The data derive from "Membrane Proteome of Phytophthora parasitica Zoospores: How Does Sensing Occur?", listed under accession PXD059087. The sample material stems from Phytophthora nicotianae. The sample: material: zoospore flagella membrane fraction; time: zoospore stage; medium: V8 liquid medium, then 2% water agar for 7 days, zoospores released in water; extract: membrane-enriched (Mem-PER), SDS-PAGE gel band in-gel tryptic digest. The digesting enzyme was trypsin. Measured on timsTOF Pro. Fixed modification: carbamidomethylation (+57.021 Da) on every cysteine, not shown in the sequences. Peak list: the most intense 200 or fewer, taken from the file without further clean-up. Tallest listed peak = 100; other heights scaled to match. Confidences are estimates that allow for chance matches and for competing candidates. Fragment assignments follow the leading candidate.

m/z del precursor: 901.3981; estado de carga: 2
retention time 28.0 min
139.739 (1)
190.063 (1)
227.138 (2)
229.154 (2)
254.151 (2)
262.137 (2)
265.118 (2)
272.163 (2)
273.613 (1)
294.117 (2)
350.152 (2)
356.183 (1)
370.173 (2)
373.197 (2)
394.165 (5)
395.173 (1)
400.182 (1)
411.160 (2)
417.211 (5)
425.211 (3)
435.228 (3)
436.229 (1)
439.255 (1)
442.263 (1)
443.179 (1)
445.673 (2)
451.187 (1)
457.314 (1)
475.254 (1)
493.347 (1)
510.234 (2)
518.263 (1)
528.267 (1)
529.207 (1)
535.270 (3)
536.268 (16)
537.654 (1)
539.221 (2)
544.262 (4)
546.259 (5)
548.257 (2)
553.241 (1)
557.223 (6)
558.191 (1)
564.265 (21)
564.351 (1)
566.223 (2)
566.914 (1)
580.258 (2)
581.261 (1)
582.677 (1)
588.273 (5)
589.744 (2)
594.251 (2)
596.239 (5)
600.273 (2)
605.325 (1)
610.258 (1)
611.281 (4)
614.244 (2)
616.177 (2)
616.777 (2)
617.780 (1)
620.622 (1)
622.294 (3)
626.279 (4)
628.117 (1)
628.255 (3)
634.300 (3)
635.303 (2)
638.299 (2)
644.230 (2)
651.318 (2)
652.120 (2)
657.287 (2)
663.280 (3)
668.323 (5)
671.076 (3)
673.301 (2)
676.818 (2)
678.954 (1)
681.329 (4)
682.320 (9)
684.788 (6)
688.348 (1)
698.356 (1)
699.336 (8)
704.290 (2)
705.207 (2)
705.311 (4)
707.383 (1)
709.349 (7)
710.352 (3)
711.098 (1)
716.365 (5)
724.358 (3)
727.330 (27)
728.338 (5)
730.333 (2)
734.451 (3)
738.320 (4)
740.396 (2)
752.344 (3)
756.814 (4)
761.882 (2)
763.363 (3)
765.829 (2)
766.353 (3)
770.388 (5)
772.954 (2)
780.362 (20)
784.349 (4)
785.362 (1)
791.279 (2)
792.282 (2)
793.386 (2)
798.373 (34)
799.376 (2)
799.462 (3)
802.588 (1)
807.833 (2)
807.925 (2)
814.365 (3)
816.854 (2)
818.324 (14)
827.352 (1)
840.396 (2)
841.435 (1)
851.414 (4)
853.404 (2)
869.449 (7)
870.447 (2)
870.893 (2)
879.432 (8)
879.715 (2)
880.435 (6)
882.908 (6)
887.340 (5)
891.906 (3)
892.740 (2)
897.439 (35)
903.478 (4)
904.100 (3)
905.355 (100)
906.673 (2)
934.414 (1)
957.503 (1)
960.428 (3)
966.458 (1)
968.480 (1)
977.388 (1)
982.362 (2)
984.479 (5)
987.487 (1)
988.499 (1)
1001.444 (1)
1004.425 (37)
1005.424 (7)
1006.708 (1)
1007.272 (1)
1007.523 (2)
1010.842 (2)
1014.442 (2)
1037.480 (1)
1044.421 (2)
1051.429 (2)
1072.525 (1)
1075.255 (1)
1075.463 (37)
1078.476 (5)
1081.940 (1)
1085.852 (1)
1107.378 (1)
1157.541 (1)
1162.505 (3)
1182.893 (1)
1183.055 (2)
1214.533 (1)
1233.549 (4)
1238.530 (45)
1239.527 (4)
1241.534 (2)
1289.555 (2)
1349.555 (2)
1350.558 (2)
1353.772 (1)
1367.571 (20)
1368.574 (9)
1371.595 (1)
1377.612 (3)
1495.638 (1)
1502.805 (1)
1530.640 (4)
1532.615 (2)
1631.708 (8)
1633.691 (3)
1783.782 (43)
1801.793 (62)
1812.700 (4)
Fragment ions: 262.137 y2 +DK, 425.211 y3 +Y, 588.273 y4 +Y, 818.324 y6 +DD, 905.355 y7 +S, 1004.425 y8 +V, 1075.463 y9 +A, 1238.530 y10 +Y, 1367.571 y11 +E, 1530.640 y12 +Y, 765.829 y12++, 1631.708 y13 +T, 272.163 b3 +GLT, 435.228 b4 +Y, 564.265 b5 +E, 727.330 b6 +Y, 798.373 b7 +A, 897.439 b8 +V, 984.479 b9 +S, 1214.533 b11 +DD, 1377.612 b12 +Y, 887.340 y7-H2O, 1349.555 y11-H2O, 756.814 y12-H2O++, 807.833 y13-NH3++, 254.151 b3-H2O, 417.211 b4-H2O, 546.259 b5-H2O, 780.362 b7-H2O, 879.432 b8-H2O, 966.458 b9-H2O, 699.336 a6, 869.449 a8, 1801.793 prec, 265.118 internal TY, 394.165 internal TYE, 436.229 b4 iso1, 728.338 b6 iso1, 799.376 b7 iso1, 870.447 a8 iso1, 880.435 b8-H2O iso1, 1005.424 y8 iso1, 1239.527 y10 iso1, 1350.558 y11-H2O iso1, 1368.574 y11 iso1
Assignment: GLTYEYAVSDDYYDK (prob. 0.99)
Mods: none
Formula: C82H112N16O30
Precursor error: +4.8 ppm
Intensity explained: 60%
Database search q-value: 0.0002
Measured neutral mass: 1800.782 Da
Stretches of unproven order: G1-L2, D14-K15